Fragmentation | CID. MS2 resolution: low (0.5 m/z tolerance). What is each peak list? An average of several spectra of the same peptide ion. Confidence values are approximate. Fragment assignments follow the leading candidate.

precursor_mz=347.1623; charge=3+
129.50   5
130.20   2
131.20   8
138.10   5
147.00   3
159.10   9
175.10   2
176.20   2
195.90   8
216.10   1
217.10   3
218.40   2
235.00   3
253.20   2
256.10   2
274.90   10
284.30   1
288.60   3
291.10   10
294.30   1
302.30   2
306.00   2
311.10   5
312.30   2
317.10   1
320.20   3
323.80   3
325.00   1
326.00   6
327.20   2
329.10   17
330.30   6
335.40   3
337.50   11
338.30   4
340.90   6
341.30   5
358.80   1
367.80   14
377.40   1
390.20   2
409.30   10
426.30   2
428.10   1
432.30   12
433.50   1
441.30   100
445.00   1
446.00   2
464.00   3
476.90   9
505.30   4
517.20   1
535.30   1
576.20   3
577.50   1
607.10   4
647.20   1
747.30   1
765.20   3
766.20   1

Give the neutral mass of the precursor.
With 1.00728 as the proton mass, (m/z − 1.00728) × 3 = 1038.465 Da.

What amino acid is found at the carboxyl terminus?
Lysine, i.e. K.

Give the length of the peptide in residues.
A total of 10 residues.

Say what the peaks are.
mz,ion
147.00,y1
274.90,y2
138.10,y2(2+)
505.30,y4
576.20,y5
367.80,y7(2+)
441.30,y8(2+)
476.90,y9(2+)
159.10,b2
306.00,b3
765.20,b8
432.30,y8-H2O(2+)
131.20,a2
766.20,b8 iso1

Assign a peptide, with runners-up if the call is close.
SAM[+15.9949]SAADDKK 99%

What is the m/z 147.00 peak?
The signal at m/z 147.00 is annotated y1: the last residue (K), charge 1+.

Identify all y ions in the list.
y1, y2, y4, y5, y7, y8 and y9.

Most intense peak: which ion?
What appears at m/z 441.30 is y8(2+), namely the last 8 residues (MSAADDKK), charge 2+.